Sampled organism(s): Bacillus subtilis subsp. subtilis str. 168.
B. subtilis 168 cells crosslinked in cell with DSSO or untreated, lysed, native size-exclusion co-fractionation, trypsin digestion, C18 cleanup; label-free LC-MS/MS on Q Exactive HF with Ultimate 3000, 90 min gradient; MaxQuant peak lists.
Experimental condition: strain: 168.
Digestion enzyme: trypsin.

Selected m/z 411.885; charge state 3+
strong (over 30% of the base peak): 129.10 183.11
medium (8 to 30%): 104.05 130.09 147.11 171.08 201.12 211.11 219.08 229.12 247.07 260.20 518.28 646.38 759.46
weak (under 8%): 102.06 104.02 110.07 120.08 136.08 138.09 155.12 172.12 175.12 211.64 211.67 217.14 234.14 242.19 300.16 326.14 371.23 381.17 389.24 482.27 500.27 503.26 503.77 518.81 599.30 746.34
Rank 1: EVDMLKEELK
Estimated confidence: 99%
PTMs: none
Molecular formula: C53H92N12O19S
Explained intensity: 61%
Bonds covered: 7 of 9
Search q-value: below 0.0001
Residues whose order the peaks leave open: E1-V2, D3-M4
Ions assigned: 102.06 -> a1; 104.05 -> M immonium; 129.10 -> y1-H2O; 130.09 -> y1-NH3; 147.11 -> y1; 201.12 -> a2; 211.11 -> b2-H2O; 219.08 -> int(DM-CO); 229.12 -> b2; 242.19 -> y2-H2O; 247.07 -> int(DM); 260.20 -> y2; 326.14 -> b3-H2O; 371.23 -> y3-H2O; 389.24 -> y3; 500.27 -> y4-H2O; 503.26 -> y8²⁺; 518.28 -> y4; 646.38 -> y5; 759.46 -> y6